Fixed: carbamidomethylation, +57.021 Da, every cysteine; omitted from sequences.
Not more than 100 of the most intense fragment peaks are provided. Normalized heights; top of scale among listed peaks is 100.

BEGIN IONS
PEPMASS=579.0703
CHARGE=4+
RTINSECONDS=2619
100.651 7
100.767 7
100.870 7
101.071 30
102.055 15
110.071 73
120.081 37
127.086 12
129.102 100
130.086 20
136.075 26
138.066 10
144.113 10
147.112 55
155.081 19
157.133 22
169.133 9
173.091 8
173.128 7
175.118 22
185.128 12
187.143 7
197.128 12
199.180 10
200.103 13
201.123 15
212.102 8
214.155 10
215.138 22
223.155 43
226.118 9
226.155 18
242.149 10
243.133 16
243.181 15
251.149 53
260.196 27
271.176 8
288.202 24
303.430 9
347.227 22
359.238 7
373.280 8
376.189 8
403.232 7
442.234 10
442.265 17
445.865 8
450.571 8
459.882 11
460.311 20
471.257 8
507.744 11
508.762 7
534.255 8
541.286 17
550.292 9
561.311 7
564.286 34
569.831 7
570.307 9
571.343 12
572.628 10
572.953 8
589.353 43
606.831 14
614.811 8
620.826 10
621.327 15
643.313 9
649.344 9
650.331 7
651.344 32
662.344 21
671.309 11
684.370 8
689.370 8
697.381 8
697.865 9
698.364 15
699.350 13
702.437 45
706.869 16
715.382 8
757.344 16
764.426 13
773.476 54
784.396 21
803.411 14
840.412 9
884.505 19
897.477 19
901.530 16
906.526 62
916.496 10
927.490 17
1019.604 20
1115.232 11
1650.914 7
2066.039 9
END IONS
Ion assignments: 101.071 is imm(Q), 102.055 is imm(E), 129.102 is y(1)-H2O, 130.086 is y(1)-NH3, 147.112 is y(1), 226.118 is b(2)-NH3, 260.196 is y(2), 347.227 is y(3), 442.234 is b(4), 442.265 is y(8)-H2O++, 460.311 is y(4), 507.744 is b(9)++, 564.286 is b(10)++, 571.343 is y(5)-H2O, 589.353 is y(5), 620.826 is b(11)++, 621.327 is b(11)++ 13C, 662.344 is b(12)-H2O++, 697.865 is b(13)-H2O++, 698.364 is b(13)-H2O++ 13C, 702.437 is y(6), 706.869 is b(13)++, 757.344 is b(7), 773.476 is y(7), 884.505 is y(8)-NH3, 901.530 is y(8)
Best candidate: KNAQGEEKEILTAQALELSLK
How sure: 0.99
Close rivals: n/a
Mods: none; Elemental formula: C100H173N27O35; Calculated monoisotopic mass: 2312.2587 Da; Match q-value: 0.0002; Observed mass: 2312.252 Da

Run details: Cleaved with trypsin. Instrument of acquisition: Q Exactive HF-X.